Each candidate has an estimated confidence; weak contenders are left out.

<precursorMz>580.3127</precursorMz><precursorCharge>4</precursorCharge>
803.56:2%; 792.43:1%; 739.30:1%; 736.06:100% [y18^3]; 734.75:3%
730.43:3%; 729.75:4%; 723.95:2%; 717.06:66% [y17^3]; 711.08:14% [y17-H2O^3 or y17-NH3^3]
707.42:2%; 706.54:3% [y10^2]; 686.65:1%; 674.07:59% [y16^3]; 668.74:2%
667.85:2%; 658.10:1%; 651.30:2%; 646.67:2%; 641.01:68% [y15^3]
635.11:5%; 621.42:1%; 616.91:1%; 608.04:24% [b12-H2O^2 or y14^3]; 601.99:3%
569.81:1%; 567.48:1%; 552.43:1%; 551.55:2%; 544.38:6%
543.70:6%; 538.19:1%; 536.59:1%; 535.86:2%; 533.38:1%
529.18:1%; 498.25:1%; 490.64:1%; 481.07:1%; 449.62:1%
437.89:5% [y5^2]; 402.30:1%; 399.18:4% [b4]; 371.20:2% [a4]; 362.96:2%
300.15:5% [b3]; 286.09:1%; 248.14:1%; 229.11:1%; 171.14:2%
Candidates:
1) LGEVVNTHGPVEPDK(+229.16)DNIR, 99%
Modified residues: a TMT 6/10/11-plex tag on K15
Precursor error: -0.5 ppm
Share of listed intensity explained: 82%
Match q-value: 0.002
Species: Homo sapiens
Precursor neutral mass: 2317.222 Da

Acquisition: Species sampled: Homo sapiens. Protein digestion was performed with trypsin. These are CID spectra acquired on Orbitrap Fusion Lumos. Expect fragment mass errors of up to 0.5 m/z.